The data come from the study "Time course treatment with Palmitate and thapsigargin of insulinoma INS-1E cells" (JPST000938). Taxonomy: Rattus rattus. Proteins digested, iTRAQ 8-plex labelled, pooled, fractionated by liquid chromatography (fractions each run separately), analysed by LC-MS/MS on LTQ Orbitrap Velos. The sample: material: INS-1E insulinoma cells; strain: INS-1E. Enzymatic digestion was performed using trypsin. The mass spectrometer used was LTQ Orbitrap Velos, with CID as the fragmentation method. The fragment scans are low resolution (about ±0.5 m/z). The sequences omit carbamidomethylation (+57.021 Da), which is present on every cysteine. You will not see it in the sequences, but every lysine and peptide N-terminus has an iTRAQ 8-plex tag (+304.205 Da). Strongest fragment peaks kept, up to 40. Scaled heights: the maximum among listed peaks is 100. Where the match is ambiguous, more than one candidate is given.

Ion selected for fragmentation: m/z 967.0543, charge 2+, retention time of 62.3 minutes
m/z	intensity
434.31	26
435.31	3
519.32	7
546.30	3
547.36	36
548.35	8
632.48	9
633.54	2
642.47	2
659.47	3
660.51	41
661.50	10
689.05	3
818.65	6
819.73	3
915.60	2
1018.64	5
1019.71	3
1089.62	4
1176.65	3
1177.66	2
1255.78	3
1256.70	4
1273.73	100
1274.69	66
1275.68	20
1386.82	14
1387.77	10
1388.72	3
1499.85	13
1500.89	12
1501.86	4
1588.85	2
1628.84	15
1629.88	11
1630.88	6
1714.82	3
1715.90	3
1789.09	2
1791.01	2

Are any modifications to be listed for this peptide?
No, none.

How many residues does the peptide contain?
Number of residues: 15.

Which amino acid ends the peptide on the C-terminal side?
R = arginine.

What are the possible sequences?
ELLPSAAENFLVLGR (99%)

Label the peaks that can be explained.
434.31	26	b1
435.31	3	b1+i
519.32	7	a2
546.30	3	?
547.36	36	b2
548.35	8	b2+i
632.48	9	a3
633.54	2	?
642.47	2	b3-H2O
659.47	3	?
660.51	41	b3
661.50	10	b3+i
689.05	3	?
818.65	6	y7
819.73	3	y7+i
915.60	2	b6
1018.64	5	y9
1019.71	3	y9+i
1089.62	4	y10
1176.65	3	y11
1177.66	2	y11+i
1255.78	3	y12-H2O
1256.70	4	y12-NH3
1273.73	100	y12
1274.69	66	y12+i
1275.68	20	?
1386.82	14	y13
1387.77	10	y13+i
1388.72	3	?
1499.85	13	y14
1500.89	12	y14+i
1501.86	4	?
1588.85	2	b12
1628.84	15	?
1629.88	11	?
1630.88	6	?
1714.82	3	?
1715.90	3	?
1789.09	2	?
1791.01	2	?